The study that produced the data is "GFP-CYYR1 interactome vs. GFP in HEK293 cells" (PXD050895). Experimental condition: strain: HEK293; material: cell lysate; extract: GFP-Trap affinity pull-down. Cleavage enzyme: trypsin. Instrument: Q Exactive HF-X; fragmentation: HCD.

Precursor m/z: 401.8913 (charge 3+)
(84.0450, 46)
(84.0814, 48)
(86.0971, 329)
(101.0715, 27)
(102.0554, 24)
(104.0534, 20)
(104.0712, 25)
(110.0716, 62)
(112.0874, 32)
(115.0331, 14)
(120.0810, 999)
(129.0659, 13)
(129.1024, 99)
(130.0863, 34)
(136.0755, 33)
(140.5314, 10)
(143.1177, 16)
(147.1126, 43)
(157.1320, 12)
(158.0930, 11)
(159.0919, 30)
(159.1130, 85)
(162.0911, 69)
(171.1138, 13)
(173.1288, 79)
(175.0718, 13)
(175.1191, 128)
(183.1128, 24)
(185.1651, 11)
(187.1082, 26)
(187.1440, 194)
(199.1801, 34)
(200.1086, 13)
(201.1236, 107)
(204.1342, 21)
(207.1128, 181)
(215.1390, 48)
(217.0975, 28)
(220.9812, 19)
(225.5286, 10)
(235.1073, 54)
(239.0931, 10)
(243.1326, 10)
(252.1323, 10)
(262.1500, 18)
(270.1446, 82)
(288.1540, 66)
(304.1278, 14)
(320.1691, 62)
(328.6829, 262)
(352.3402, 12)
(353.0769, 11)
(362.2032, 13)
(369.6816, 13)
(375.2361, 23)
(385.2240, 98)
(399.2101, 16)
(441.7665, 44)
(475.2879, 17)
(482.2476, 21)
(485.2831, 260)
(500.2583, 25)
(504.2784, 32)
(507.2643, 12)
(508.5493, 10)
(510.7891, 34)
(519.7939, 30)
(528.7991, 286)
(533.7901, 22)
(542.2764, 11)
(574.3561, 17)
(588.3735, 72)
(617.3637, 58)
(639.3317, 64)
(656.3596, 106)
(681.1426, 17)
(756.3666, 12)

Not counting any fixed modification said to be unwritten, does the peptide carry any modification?
No.

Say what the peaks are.
- 86.0971: L/I immonium
- 112.0874: R-NH3 immonium
- 120.0810: F immonium
- 158.0930: y_1-NH3+
- 173.1288: SL-CO internal
- 175.0718: SS internal
- 175.1191: y_1+
- 183.1128: SL-H2O internal
- 201.1236: SL internal
- 207.1128: a_2+
- 217.0975: b_2-H2O+
- 235.1073: b_2+
- 243.1326: y_4-NH3++
- 270.1446: SSL-H2O internal
- 288.1540: SSL internal
- 304.1278: b_3-H2O+
- 320.1691: y_6-NH3++
- 328.6829: y_6++
- 385.2240: y_7++
- 441.7665: y_8++
- 482.2476: PGGNR internal
- 485.2831: y_9++
- 519.7939: y_10-H2O++
- 528.7991: y_10++
- 542.2764: y_5-NH3+
- 639.3317: y_6-NH3+
- 656.3596: y_6+

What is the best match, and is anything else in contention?
1) FSSLLPGGNRR: 0.99

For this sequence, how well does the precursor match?
By calculation the m/z is 401.8913, which means an error of +0.1 ppm.

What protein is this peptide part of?
Snurportin-1 (SNUPN, O95149), residues 152 to 162.

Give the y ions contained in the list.
y1, y6, y7, y8, y9 and y10.

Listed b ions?
b2.